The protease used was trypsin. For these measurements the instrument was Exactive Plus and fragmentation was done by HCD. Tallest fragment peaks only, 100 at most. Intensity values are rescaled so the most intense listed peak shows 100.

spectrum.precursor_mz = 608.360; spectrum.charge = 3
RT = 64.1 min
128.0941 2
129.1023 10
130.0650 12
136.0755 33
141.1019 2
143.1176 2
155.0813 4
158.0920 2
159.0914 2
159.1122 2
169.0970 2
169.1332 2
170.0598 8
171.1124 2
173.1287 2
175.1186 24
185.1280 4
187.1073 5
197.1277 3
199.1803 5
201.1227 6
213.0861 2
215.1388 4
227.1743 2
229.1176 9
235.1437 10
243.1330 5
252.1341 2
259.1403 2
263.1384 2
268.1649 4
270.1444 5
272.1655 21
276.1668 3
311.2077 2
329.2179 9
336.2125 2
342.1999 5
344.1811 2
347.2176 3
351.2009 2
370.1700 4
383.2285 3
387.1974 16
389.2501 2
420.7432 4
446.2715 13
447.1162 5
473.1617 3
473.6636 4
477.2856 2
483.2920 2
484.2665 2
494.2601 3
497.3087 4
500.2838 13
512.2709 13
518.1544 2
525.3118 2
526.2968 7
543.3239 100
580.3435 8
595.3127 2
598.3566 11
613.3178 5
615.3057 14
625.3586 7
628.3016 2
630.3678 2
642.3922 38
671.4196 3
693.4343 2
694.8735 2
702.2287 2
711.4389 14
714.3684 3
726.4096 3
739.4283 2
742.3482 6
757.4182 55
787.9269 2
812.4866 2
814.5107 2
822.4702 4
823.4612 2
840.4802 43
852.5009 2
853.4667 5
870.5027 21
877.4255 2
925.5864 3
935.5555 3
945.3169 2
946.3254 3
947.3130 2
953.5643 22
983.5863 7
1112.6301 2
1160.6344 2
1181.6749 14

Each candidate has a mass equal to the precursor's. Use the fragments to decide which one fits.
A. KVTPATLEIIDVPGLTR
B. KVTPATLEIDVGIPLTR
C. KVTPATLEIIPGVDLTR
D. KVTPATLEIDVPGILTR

A; KVTPATLEIIDVPGLTR. Totals of matched b and y ions: 20 for A, 14 for B, 15 for C and 14 for D.

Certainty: 99%
What each peak is:
141.1019 → internal-PA-CO
143.1176 → internal-GL-CO
155.0813 → internal-PG
158.0920 → y1-NH3
169.0970 → internal-PA
169.1332 → internal-VP-CO
171.1124 → internal-GL
173.1287 → internal-VT-CO
175.1186 → y1
197.1277 → internal-VP
199.1803 → internal-II-CO
201.1227 → internal-VT
215.1388 → internal-TL
227.1743 → internal-II
229.1176 → internal-ID
243.1330 → internal-LE
252.1341 → internal-TPA-H2O
259.1403 → y2-NH3
268.1649 → internal-PGL
270.1444 → internal-TPA
272.1655 → y5^2+
276.1668 → y2
311.2077 → b3-H2O
329.2179 → b3
342.1999 → internal-IID
344.1811 → internal-TLE
347.2176 → b7-H2O^2+
383.2285 → internal-PATL
389.2501 → y3
420.7432 → b8^2+
446.2715 → y4
477.2856 → b9^2+
483.2920 → y9-H2O^2+
497.3087 → b5
512.2709 → internal-PATLE
525.3118 → y5-H2O
526.2968 → y5-NH3
543.3239 → y5
580.3435 → b6-H2O
598.3566 → b6
625.3586 → internal-PATLEI
642.3922 → y6
693.4343 → b7-H2O
711.4389 → b7
757.4182 → y7
812.4866 → a8
822.4702 → b8-H2O
823.4612 → b8-NH3
840.4802 → b8
870.5027 → y8
935.5555 → b9-H2O
953.5643 → b9
983.5863 → y9
1112.6301 → y10
1181.6749 → b11